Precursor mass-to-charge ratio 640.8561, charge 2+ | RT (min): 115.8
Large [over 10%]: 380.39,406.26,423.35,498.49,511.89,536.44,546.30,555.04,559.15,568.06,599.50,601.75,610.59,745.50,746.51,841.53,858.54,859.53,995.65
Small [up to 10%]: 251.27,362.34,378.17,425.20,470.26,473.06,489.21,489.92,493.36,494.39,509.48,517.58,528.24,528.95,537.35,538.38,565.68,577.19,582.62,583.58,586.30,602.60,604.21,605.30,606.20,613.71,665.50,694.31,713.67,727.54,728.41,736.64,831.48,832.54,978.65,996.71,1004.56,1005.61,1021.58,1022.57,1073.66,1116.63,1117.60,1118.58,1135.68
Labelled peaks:
ion	m/z
y9²⁺	555.04
y8²⁺	498.49
y7	858.54
y6	745.50
y7 13C	859.53
b4	536.44
b9²⁺	568.06
b3-NH3	406.26
y7-NH3	841.53
y8	995.65
b3	423.35
y6 13C	746.51
y5-NH3	599.50
y6-H2O	727.54
b9-H2O	1116.63
b5	665.50
b8	1021.58
y8 13C	996.71
b8-NH3	1004.56
y8-NH3	978.65
b8 13C	1022.57
Potential peptides:
#1 (+43.01)-EIHLENNKLK - probable
PTMs: carbamylation on the N-terminus
Monoisotopic mass: 1279.6884 Da
Error: +7.2 ppm
Matched intensity: 49%
Cleavages seen: 7 of 9
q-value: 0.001
From protein: Asporin (ASPN, Q9BXN1)
Residues: 293-302
Organism: Homo sapiens
Observed mass: 1279.698 Da

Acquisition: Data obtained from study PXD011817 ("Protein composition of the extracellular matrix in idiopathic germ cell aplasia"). Material from Homo sapiens was analysed. The study asks which changes in the testicular extracellular matrix accompany idiopathic germ cell aplasia in infertile men. Decellularized ECM from testis tissue of 10 men with idiopathic non-obstructive azoospermia, split into positive sperm retrieval versus germ cell aplasia, was profiled by label-free proteomics in technical triplicate. Protein cleavage by trypsin. MS/MS acquired on LTQ Orbitrap. MS2 resolution: low (0.5 m/z tolerance).